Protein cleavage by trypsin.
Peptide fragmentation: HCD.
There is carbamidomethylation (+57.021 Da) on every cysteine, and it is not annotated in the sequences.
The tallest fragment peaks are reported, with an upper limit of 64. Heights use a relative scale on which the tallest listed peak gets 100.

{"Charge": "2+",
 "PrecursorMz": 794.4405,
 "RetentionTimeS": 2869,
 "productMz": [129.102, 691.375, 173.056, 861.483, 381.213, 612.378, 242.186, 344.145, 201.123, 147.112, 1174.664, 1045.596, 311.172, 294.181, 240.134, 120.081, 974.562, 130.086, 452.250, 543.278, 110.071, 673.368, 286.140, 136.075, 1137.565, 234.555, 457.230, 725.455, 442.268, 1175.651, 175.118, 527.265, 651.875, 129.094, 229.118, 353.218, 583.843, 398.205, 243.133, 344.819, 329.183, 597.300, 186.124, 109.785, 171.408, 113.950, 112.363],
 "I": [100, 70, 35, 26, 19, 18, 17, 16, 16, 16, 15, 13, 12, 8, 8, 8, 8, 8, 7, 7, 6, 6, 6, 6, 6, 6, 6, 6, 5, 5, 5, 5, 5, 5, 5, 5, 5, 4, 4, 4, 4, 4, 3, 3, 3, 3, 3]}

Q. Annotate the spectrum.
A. {"y1 +K": 147.11, "y2 +F": 294.18, "y3 +S": 381.21, "y4 +A": 452.25, "y7 +PAA": 691.38, "y9 +GI": 861.48, "y10 +L": 974.56, "y11 +A": 1045.60, "y13^2 +KE": 651.88, "b1 +[Carbamyl]-E": 173.06, "b2 +L": 286.14, "b4 +KE": 543.28, "y1-H2O": 129.10, "y1-NH3": 130.09, "y7-H2O": 673.37, "int PAA": 240.13, "int LK": 242.19, "int PAAA": 311.17, "int KEA": 329.18, "int IPAA": 353.22, "int PAAAS": 398.21, "int LKEA": 442.27, "imm. F": 120.08}

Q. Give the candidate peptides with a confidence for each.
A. [Carbamyl]-ELKEALGIPAAASFK, probability 0.99

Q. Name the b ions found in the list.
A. b1, b2 and b4.